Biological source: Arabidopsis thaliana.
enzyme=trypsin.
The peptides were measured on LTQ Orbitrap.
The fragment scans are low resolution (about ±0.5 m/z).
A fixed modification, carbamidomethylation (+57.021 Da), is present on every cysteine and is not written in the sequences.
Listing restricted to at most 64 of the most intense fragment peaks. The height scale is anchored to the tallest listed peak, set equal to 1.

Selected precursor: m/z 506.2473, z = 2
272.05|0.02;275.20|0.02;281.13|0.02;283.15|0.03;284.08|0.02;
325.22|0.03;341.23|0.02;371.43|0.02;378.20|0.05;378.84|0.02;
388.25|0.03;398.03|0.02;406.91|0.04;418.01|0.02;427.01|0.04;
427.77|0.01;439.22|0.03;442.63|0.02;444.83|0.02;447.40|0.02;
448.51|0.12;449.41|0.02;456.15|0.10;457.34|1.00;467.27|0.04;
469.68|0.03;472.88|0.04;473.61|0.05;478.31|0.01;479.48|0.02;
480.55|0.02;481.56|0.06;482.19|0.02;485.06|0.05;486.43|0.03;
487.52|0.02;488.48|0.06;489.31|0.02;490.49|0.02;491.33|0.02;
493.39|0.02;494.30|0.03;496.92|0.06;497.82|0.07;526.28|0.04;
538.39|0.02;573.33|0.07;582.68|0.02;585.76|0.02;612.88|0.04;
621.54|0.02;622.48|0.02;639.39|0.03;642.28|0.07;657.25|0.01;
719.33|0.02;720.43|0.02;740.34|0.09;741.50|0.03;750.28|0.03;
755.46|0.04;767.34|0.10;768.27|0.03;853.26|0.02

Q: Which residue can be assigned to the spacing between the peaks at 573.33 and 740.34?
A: Subtraction gives 167.01, which matches the residue mass of serine (S) with phosphorylation (167.00).

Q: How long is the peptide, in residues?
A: Residues: 9.

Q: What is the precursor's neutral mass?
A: 1010.480 Da, found by subtracting 1.00728 from the m/z and multiplying the difference by 2.

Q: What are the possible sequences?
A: TGLS[+79.9663]GQLQK (confident)

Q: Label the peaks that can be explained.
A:
mz,ion
341.23,b4-H3PO4
388.25,y3
439.22,b4
456.15,y8++
457.34,p-H3PO4++
526.28,b6-H3PO4
573.33,y5
639.39,b7-H3PO4
642.28,y6-H3PO4
740.34,y6
741.50,y6 isotope
755.46,y7-H3PO4
767.34,b8-H3PO4
768.27,b8-H3PO4 isotope

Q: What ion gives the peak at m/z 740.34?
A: m/z 740.34 = y6; the last 6 residues (SGQLQK), charge 1+.